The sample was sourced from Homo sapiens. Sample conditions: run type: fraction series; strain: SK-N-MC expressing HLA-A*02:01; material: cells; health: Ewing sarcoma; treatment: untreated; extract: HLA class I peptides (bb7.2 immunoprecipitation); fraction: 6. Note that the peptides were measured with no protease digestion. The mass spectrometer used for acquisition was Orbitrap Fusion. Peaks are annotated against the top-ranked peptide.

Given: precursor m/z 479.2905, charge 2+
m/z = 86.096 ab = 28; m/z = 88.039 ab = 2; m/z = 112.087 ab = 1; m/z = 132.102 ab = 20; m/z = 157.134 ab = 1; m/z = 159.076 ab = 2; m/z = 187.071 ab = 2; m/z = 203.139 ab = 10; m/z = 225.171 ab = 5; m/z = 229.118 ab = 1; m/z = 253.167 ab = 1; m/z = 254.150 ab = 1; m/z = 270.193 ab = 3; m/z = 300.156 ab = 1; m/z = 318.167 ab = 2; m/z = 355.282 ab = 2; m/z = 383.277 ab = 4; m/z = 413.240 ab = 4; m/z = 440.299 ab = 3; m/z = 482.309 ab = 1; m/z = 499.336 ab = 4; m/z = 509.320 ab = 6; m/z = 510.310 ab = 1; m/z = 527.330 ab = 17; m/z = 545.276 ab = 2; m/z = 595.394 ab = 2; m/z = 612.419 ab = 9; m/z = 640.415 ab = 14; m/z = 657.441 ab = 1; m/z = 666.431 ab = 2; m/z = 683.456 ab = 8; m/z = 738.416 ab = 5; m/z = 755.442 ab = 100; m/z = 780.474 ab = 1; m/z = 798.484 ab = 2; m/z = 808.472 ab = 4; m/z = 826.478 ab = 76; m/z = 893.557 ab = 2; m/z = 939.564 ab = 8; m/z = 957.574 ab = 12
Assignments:
mz,ion
86.10,Imm-L/I
88.04,Imm-D
112.09,Imm-R-NH3
132.10,y1
159.08,int(DA-CO)
187.07,int(DA)
203.14,y2
229.12,int(LD)
253.17,b2-NH3
270.19,b2
300.16,y3-H2O
318.17,y3
355.28,a3
383.28,b3
413.24,y4-H2O
440.30,b4
499.34,a5
509.32,b5-H2O
527.33,b5
612.42,a6
640.42,b6
738.42,b7-NH3
755.44,b7
798.48,a8
808.47,b8-H2O
826.48,b8
957.57,p
Peptide call: RILGSLDAL
Certainty: 99%
Mods: none
Formula: C42H76N12O13
Calculated monoisotopic mass: 956.5655 Da
Precursor mass error: +1.0 ppm
Bond coverage: 7 of 8
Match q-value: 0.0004
Protein's organism: Homo sapiens
Observed mass: 956.566 Da
Stretches of unproven order: R1-I2